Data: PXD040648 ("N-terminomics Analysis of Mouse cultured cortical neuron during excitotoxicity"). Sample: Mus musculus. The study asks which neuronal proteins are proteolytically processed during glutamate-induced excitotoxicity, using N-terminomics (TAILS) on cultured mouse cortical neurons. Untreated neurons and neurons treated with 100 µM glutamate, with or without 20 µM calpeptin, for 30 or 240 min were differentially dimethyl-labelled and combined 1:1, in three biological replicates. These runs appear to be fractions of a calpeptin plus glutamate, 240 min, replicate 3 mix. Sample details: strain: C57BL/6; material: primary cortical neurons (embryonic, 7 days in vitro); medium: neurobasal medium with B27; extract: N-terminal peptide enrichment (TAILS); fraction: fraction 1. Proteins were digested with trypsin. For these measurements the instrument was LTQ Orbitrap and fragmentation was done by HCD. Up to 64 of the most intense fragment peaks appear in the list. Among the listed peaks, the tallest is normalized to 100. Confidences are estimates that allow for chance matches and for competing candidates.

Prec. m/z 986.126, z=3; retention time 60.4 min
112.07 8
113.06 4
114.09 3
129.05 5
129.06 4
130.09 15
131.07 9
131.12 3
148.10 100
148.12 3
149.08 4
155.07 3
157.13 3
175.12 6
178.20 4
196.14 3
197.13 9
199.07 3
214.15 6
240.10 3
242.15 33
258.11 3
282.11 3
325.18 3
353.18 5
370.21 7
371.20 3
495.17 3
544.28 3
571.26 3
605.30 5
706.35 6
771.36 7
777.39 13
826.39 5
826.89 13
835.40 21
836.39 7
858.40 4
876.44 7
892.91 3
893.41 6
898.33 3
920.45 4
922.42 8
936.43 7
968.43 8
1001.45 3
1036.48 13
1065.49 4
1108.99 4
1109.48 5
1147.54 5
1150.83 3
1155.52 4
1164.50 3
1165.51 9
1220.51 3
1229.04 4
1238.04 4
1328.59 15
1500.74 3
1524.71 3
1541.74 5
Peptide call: GALQIEQSEESDQGK[+28.0313]YEC[+57.0215]VATNSAGTR
Match confidence: high
Molecular formula: C120H194N36O49S | Bonds covered: 17 of 26 | From protein: Receptor-type tyrosine-protein phosphatase delta (Ptprd, Q64487) | Position in protein: 190-216 | Order taken from the database: G1-A2, I5-Q7, G14-K15, N22-T26
Labelled peaks: 242.15 is b3; 835.40 is y15^2; 1328.59 is y12; 1036.48 is y10; 777.39 is y8; 826.89 is y15-NH3^2; 1165.51 is y11; 370.21 is b4; 771.36 is y14^2; 876.44 is y9; 936.43 is y17^2; 893.41 is y16^2 isotope; 706.35 is y7; 175.12 is y1; 214.15 is a3; 605.30 is y6; 826.39 is y15-H2O^2; 1541.74 is y14; 1147.54 is y11-H2O; 353.18 is b4-NH3; 1065.49 is y19^2; 129.06 is b2; 1155.52 is b11-NH3; 1229.04 is y22-NH3^2; 1108.99 is y20^2; 1164.50 is y21-NH3^2; 1524.71 is y14-NH3; 892.91 is y16^2; 240.10 is internal EQ-H2O; 258.11 is internal EQ